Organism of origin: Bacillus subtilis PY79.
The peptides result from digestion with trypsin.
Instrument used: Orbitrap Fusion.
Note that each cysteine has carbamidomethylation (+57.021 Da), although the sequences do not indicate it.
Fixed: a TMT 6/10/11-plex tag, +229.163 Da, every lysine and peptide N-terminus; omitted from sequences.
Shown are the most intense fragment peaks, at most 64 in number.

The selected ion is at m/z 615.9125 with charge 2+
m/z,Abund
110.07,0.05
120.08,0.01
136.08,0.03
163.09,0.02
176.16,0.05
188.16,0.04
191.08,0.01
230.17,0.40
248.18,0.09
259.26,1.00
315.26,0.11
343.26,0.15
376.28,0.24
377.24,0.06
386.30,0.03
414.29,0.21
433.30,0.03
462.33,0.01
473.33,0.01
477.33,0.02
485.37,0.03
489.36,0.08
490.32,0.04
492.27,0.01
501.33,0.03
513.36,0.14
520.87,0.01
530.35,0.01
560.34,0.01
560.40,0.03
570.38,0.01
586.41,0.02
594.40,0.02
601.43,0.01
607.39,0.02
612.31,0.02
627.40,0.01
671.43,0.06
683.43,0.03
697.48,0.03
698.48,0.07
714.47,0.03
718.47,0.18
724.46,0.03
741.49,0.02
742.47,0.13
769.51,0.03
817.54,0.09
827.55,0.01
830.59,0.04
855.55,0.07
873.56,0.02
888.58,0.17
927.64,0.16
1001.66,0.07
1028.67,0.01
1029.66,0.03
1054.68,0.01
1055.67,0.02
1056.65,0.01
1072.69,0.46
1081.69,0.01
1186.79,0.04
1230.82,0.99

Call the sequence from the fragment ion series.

The precursor ion at m/z 615.9125 carries charge 2+, so its neutral mass is 1229.810 Da.

y ladder as read from the C-terminus, with water plus a proton (19.018) as the base:
y1 376.28: +357.26 = K(+229.16)
y2 489.36: +113.08 = L/I
y3 560.40: +71.04 = A
y5 718.47: +158.07 = perhaps A + S, or G + T (order unknown)
y6 817.54: +99.07 = V
y7 888.58: +71.04 = A
From the final y ion to the full peptide (MH+): 342.24 = L/I with the terminal +229.16

b ions in order from the N-terminus, measured from a proton (1.007):
b1 343.26: +342.25 = L/I with the terminal +229.16
b2 414.29: +71.03 = A
b3 513.36: +99.07 = V
b5 671.43: +158.07 = perhaps A + S, or G + T (order unknown)
b6 742.47: +71.04 = A
b7 855.55: +113.08 = L/I
What is left from the last b ion to MH+ less water: 357.26 = K(+229.16)

Partial sequence: LAV(158.07 Da)ALK. L = Leu or Ile.

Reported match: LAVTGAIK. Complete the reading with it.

TG accounts for the 158.07 gap (calc. 158.069).
Peptide mass: 1229.811 Da (calculated).

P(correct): 95%
Assigned peaks:
1230.82,precursor
230.17,tag ion
376.28,y1
414.29,b2
718.47,y5
888.58,y7
343.26,b1
513.36,b3
742.47,b6
315.26,a1
817.54,y6
489.36,y2
855.55,b7
671.43,b5
386.30,a2
485.37,a3
560.40,y3
714.47,a6
724.46,b6-H2O